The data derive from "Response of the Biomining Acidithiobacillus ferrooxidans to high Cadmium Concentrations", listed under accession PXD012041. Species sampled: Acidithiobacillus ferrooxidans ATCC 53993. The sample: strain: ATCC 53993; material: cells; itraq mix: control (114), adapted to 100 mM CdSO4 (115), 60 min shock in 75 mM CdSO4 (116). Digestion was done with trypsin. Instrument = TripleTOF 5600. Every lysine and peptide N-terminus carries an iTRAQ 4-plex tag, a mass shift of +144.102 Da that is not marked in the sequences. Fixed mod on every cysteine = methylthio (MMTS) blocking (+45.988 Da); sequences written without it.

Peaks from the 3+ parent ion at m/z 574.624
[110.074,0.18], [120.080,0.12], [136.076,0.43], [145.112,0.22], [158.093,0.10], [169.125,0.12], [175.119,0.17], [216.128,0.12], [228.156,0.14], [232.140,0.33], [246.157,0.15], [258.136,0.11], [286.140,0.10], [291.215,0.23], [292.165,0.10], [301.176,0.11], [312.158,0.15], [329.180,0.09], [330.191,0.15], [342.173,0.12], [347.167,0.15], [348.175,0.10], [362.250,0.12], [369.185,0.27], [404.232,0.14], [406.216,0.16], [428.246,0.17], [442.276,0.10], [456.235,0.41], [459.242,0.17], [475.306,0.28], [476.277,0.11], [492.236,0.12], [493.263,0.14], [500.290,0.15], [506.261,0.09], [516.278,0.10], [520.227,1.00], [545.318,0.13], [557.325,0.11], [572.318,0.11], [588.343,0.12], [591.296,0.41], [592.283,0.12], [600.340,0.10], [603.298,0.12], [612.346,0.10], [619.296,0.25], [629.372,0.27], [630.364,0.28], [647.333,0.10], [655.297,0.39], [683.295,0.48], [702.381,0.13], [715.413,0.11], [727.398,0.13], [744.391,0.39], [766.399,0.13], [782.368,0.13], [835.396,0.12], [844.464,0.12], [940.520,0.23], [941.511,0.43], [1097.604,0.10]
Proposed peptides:
1. M[Oxidation]NNYVPVDGLLNGR (prob. 99%)
Elemental formula: C71[13C]3H120N21[15N]O23S
Share of listed intensity explained: 42%
Protein: Putative glucose/ribitol short chain dehydrogenase (sdrA, Q9KIW5)
Residues: 1-14
Stretches of unproven order: M1-N3, P6-V7, G9-N12
Matched peaks:
  136.076 Imm-Y
  158.093 y1-NH3
  175.119 y1
  232.140 y2
  286.140 internal DGL
  312.158 internal PVD
  456.235 b3-CH4SO
  492.236 a3
  520.227 b3
  612.346 y6-NH3
  619.296 b4-CH4SO
  629.372 y6
  655.297 a4
  683.295 b4
  744.391 y7
  782.368 b5
  940.520 y9